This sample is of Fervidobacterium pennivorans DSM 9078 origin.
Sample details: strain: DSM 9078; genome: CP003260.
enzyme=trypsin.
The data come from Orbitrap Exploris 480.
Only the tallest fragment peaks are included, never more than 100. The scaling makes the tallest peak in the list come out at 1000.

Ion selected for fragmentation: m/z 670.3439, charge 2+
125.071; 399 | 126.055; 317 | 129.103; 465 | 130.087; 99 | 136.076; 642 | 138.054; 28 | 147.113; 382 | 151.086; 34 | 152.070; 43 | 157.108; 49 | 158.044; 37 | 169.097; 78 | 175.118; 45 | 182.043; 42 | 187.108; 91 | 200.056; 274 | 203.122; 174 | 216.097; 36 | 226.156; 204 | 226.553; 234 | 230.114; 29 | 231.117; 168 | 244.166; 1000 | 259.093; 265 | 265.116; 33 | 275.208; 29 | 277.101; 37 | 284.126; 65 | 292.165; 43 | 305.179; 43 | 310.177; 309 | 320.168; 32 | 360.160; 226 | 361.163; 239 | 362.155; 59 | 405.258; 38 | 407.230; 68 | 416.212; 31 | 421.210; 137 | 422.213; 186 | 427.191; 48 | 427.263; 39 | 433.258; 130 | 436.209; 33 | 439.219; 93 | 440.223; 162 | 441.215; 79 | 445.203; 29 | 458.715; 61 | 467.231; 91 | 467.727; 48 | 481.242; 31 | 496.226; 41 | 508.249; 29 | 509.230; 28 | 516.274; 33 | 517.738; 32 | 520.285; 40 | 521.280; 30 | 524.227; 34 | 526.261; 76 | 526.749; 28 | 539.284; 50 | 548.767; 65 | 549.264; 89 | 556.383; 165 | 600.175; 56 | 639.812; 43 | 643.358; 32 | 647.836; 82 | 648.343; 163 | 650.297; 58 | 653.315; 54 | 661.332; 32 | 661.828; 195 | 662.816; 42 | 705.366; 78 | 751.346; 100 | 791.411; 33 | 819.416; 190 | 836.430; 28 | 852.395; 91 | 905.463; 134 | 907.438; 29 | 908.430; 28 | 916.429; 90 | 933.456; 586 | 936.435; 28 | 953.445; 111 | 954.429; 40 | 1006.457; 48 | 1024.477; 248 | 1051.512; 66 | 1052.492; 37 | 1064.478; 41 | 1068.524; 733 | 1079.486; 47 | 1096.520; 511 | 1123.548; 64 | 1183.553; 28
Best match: RYISQGNNYPK (confidence 0.99)
PTMs: none; Chemical formula: C59H90N18O18; Theoretical neutral mass: 1338.6680 Da; Error: +3.9 ppm; Share of listed intensity explained: 50%; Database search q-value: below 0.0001; Protein match: C-terminal processing peptidase (Ferpe_1946, H9UEQ2); Position in protein: 274-284; Organism: Fervidobacterium pennivorans; Neutral mass: 1338.673 Da; Stretches of unproven order: none
Annotation:
m/z 244.166: y2+
m/z 1068.524: a9+
m/z 136.076: imm Y
m/z 933.456: b8+
m/z 1096.520: b9+
m/z 129.103: y1-H2O+
m/z 147.113: y1+
m/z 226.156: y2-H2O+
m/z 661.828: p-NH3++
m/z 819.416: b7+
m/z 648.343: b5+
m/z 905.463: a8+
m/z 433.258: b3+
m/z 130.087: y1-NH3+
m/z 467.231: b8++
m/z 916.429: b8-NH3+
m/z 549.264: b9++ isotope
m/z 705.366: b6+
m/z 407.230: y3+
m/z 548.767: b9++
m/z 458.715: b8-NH3++
m/z 1079.486: b9-NH3+
m/z 520.285: b4+
m/z 405.258: a3+
m/z 661.332: p-H2O++
m/z 320.168: b2+
m/z 521.280: y4+
m/z 907.438: y8+
m/z 445.203: y8-H2O++
m/z 1183.553: y10+